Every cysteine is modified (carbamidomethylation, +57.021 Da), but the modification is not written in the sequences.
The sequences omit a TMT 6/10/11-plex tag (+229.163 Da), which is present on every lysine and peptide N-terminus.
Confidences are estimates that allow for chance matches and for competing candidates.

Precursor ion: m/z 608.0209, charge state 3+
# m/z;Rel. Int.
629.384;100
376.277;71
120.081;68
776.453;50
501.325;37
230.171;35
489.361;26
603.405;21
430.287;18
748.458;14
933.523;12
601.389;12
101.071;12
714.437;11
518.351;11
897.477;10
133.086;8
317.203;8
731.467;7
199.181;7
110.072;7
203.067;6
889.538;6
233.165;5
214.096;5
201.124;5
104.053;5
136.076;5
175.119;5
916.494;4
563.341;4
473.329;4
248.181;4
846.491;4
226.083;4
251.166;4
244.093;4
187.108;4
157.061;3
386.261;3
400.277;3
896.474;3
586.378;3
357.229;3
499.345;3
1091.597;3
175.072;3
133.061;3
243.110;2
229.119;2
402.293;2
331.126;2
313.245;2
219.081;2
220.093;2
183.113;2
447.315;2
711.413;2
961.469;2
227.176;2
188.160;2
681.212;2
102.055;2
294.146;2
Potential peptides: {"SLAQFISDQNIK": "99%"}
Modified residues: only the fixed ones | Elemental formula: C76[13C]8H138N18[15N]2O24 | Precursor error: +0.4 ppm | Explained intensity: 81% | Observed mass: 1821.041 Da
Labelled peaks: 101.07 (Imm-Q), 120.08 (Imm-F), 175.07 (internal-SD-CO), 183.11 (internal-IS-H2O), 201.12 (internal-IS), 203.07 (internal-SD), 230.17 (intact tag), 243.11 (internal-QN), 244.09 (internal-DQ), 317.20 (b1), 331.13 (internal-SDQ), 376.28 (y1), 402.29 (a2), 430.29 (b2), 473.33 (a3), 489.36 (y2), 501.33 (b3), 586.38 (y3-NH3), 601.39 (a4), 603.41 (y3), 629.38 (b4), 714.44 (y4-NH3), 731.47 (y4), 748.46 (a5), 776.45 (b5), 846.49 (y5), 889.54 (b6), 916.49 (y6-NH3), 933.52 (y6), 1091.60 (b8)

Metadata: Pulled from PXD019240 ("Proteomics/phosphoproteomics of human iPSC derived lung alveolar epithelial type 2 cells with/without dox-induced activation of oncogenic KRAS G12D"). This one is from Homo sapiens. The peptides come from proteins digested with trypsin. Which instrument? Q Exactive HF-X. Charge deconvolution was applied to those fragments whose charge was readable.